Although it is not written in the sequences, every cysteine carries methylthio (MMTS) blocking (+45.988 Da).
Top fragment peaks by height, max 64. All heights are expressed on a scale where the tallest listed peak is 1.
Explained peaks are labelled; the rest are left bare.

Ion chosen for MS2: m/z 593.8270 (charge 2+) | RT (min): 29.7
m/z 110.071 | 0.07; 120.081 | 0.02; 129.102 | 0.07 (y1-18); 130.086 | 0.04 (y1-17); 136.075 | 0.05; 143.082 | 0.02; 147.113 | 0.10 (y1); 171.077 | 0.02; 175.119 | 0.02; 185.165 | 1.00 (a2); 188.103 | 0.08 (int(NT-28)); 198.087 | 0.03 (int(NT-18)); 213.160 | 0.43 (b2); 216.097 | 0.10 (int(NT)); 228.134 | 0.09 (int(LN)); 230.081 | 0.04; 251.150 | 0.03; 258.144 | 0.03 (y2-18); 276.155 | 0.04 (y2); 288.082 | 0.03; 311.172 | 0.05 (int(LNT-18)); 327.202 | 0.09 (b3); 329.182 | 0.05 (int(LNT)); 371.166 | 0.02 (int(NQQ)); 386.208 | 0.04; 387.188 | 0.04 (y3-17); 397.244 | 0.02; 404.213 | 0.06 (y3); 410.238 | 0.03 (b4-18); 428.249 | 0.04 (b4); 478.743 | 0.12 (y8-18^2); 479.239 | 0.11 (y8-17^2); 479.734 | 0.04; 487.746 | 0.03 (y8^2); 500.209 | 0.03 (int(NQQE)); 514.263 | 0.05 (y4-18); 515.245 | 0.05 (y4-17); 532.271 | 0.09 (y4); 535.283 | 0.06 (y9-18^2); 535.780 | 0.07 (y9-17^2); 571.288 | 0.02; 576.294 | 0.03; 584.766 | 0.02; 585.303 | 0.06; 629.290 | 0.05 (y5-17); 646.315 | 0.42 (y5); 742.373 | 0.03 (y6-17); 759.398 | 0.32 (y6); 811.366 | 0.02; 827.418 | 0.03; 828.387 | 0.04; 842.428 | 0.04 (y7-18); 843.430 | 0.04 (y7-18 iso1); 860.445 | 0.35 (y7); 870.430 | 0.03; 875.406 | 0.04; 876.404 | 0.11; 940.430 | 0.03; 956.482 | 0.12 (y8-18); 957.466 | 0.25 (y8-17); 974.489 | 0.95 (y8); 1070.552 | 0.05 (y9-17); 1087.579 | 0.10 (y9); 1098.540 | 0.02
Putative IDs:
1) VLNTLNQQEK, probability 0.99
Chemical formula: C50H87N15O18; Error: +3.4 ppm; Share of listed intensity explained: 87%; Protein match: Golgi brefeldin A resistant guanine nucleotide exchange factor 1 (Gbf1, F1M8X9); Position in protein: 597-606; Protein's organism: Rattus norvegicus; Stretches of unproven order: none

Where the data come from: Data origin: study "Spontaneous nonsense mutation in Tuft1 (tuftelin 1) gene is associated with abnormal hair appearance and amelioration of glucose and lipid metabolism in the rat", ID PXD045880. Source organism: Rattus norvegicus. Sample details: strain: BXH6 recombinant inbred; material: liver; genotype: wild type. Peptides were produced with trypsin as the protease. Acquired on Orbitrap Exploris 480 with HCD.